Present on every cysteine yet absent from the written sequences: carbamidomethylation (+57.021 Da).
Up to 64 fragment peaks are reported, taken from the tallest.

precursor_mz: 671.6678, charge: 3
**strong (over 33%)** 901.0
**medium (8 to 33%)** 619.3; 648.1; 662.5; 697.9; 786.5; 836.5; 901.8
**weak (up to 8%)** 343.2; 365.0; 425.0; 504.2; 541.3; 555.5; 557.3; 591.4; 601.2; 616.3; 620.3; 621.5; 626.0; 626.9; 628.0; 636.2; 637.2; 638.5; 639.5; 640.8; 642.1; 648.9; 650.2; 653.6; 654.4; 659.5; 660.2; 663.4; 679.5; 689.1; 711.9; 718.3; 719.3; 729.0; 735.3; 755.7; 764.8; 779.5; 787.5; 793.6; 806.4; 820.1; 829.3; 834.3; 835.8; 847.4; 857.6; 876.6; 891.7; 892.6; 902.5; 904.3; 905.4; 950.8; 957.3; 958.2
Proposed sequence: LVSGAYKNEFGEVDEISR, 0.99
Modified residues: none | Chemical formula: C88H137N23O31 | Calculated monoisotopic mass: 2011.9851 Da | Mass error: -1.7 ppm | Matched intensity: 40% | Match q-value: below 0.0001 | Measured neutral mass: 2011.982 Da
What each peak is: 901.0 [y16++], 619.3 [y5+], 648.1 [y11++ or b12++], 697.9 [b13++], 904.3 [y8+], 718.3 [y6+], 620.3 [y5+ isotope], 905.4 [y8+ isotope], 504.2 [y4+], 847.4 [y7+]

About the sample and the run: Organism(s): Magallana gigas. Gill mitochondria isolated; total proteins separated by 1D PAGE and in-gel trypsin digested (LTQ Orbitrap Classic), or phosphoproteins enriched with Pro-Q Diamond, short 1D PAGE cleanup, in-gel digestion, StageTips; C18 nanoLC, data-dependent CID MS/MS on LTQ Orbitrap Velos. Sample details: material: gill mitochondria; extract: phosphoprotein-enriched mitochondrial proteins. The protein sample was treated with trypsin for digestion. MS2 resolution: low (0.5 m/z tolerance).